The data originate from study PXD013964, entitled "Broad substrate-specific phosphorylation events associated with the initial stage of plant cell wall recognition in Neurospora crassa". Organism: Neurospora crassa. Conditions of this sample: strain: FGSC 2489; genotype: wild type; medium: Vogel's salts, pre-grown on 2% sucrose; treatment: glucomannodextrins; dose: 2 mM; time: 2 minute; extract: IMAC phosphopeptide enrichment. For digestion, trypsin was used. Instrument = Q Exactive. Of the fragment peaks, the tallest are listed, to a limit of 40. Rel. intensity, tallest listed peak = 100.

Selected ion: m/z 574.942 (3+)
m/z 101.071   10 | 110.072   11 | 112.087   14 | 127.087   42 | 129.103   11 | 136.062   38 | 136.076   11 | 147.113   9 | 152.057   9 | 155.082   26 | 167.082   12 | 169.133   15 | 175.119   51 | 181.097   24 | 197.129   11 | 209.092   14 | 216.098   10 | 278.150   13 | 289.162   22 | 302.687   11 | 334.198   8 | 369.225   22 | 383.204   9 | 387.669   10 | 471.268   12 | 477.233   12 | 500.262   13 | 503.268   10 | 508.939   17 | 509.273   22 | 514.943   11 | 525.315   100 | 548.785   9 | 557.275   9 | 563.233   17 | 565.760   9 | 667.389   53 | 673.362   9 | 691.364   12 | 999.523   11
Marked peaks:
| m/z | ion |
|---|---|
| 175.119 | y1 |
| 471.268 | y4 |
| 667.389 | y6 |
| 334.198 | y6(2+) |
| 383.204 | y3-NH3 |
| 563.233 | b5-H3PO4 |
| 387.669 | b7-H3PO4(2+) |
| 101.071 | immonium Q |
| 112.087 | immonium R-NH3 |
Proposed peptide: ART[+79.9663]AT[+79.9663]PNALPVAPQR
Reliability: highly likely, 90%
Mods: phosphorylation on T3 and phosphorylation on T5; Molecular formula: C67H117N23O26P2; Monoisotopic mass: 1721.8015 Da; Share of listed intensity explained: 25%; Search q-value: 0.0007; Source protein: Nucleoporin Pom152 (NCU10747, A7UWA2); Protein positions: 26-40; Neutral mass: 1721.804 Da; Order not fixed by the main ion series: A1-L9, P10-V11, A12-Q14